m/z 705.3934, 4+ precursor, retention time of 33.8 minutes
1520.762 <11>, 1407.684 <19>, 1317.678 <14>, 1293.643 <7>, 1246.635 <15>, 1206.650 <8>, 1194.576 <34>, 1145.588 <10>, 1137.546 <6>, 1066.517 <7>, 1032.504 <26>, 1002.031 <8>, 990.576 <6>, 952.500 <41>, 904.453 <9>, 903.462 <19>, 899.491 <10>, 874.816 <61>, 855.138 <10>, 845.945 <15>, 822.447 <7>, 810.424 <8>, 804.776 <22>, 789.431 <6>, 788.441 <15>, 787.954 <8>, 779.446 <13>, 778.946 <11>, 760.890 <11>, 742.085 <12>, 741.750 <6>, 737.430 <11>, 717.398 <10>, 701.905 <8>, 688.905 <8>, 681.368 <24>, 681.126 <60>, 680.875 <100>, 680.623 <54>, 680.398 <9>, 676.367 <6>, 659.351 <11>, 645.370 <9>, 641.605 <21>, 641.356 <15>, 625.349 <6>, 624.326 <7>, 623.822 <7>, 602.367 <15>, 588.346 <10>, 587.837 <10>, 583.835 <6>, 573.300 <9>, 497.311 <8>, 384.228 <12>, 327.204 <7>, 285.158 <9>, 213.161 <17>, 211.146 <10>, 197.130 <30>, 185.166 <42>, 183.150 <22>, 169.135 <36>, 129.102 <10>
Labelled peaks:
y5+	602.367
y6+	717.398
y7+	788.441
y8+	903.462
y9+	1032.504
y10+	1145.588
y10++	573.300
y11+	1246.635
y11++	623.822
y12+	1317.678
y23++	1206.650
y23+++	804.776
y25+++	874.816
y26++++	680.623
b2+	197.130
y1-H2O+	129.102
a2+	169.135
y11++ 13C	624.326
y26++++ 13C	680.875
y26++++ 13C2	681.126
What it could be:
#1 VPPIPGRELAGVTTLATLEDADGLREK: 90%
Modified residues: none | Formula: C123H208N34O41 | Error: +7.4 ppm | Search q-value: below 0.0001 | Order taken from the database: P3-I4, P5-L15, G23-K27
Further peaks fit a co-eluting peptide: IVGGVAVINVGAATETEMKEK/3 at m/z 706.06, with b2+ 213.161, b4+ 327.204, b6+ 497.311, y9+ 1066.517, y11+ 1194.576, y12+ 1293.643, y13+ 1407.684

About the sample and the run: Experimental condition: material: cells; genotype: wild type; treatment: electron donor: ethanol; dose: 20 mM; medium: sulfate basal medium with cobalt and vitamin B12; time: mid-exponential phase. The proteins were cleaved with trypsin. Fragmentation by HCD; spectra measured on Orbitrap Exploris 480.